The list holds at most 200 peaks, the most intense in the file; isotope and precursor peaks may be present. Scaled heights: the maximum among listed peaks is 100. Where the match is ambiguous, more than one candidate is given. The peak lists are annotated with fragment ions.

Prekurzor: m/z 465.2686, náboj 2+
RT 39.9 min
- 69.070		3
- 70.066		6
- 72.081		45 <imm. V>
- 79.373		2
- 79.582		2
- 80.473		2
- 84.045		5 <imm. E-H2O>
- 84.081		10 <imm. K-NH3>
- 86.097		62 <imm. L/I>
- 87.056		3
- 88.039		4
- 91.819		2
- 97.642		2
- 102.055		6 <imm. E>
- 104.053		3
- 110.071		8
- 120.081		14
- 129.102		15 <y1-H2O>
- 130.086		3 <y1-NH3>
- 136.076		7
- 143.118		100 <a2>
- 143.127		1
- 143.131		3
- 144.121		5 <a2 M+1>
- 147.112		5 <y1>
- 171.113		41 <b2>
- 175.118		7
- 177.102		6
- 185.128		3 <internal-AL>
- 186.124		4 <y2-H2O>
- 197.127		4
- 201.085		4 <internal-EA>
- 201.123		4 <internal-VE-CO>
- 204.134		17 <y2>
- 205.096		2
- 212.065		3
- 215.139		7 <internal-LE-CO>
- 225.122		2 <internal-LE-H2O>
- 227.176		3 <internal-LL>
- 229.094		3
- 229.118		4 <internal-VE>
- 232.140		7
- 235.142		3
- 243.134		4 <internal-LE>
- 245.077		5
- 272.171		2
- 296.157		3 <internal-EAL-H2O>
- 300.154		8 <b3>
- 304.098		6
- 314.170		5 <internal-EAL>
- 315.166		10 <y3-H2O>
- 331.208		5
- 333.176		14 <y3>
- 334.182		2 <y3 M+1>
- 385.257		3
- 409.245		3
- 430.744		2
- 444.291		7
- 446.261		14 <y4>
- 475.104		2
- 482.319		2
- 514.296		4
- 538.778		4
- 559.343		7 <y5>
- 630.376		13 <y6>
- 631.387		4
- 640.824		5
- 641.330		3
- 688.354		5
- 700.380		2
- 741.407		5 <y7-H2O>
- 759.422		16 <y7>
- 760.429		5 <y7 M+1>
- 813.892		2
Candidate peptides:
- AVEALLEGK 0.99
Modifications: none; Explained intensity: 73%; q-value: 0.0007; Protein match: ATP-dependent 6-phosphofructokinase (pfkA, A0ABY0UIN3); Location: 280-288; Observed mass: 928.523 Da; Order taken from the database: A1-V2

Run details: In terms of species, the sample is from Maribacter sp. MAR_2009_72. Sample conditions: strain: MAR_2009_72 (DSM 29384); material: cells; medium: HaHa_100V with 0.3 g/L casamino acids; treatment: galactose; dose: 2 g/L; time: harvest at OD600 0.25. enzyme=trypsin. Fragmentation: HCD; instrument: Q Exactive HF.